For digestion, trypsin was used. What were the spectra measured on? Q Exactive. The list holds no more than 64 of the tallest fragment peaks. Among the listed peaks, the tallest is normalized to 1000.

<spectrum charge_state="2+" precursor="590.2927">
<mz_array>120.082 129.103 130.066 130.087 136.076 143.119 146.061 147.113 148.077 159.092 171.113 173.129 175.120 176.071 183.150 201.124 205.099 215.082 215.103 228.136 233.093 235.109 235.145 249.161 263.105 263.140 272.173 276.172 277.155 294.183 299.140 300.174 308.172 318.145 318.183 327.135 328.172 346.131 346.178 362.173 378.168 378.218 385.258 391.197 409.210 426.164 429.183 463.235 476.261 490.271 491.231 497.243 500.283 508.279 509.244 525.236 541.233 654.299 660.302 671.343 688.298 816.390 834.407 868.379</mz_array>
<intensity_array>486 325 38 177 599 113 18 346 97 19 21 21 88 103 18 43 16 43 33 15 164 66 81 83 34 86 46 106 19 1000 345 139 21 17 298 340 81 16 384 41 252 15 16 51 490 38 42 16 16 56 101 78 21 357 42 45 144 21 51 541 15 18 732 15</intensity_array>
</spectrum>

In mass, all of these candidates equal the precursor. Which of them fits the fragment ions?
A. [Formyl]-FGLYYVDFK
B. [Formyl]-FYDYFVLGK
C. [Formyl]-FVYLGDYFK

It is A, [Formyl]-FGLYYVDFK. The matched b and y ions number 10 for A, 2 for B and 3 for C.

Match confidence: highly likely, 90%
Matched peaks: 120.082 -> imm(F), 129.103 -> y1-H2O+, 130.087 -> y1-NH3+, 136.076 -> imm(Y), 143.119 -> int GL-CO, 147.113 -> y1+, 148.077 -> a1+, 171.113 -> int GL, 176.071 -> b1+, 205.099 -> a2+, 215.082 -> b2-H2O+, 215.103 -> int VD, 233.093 -> b2+, 235.109 -> int DF-CO, 235.145 -> int YV-CO, 263.105 -> int DF, 263.140 -> int YV, 276.172 -> y2-H2O+, 277.155 -> y2-NH3+, 294.183 -> y2+, 299.140 -> int YY-CO, 318.183 -> a3+, 327.135 -> int YY, 346.178 -> b3+, 362.173 -> int VDF, 378.168 -> int YVD, 391.197 -> y3-H2O+, 409.210 -> y3+, 490.271 -> y4-H2O+, 491.231 -> b4-H2O+, 497.243 -> int GLYY, 508.279 -> y4+, 509.244 -> b4+, 525.236 -> int YVDF, 541.233 -> int YYVD, 654.299 -> b5-H2O+, 671.343 -> y5+, 816.390 -> y6-H2O+, 834.407 -> y6+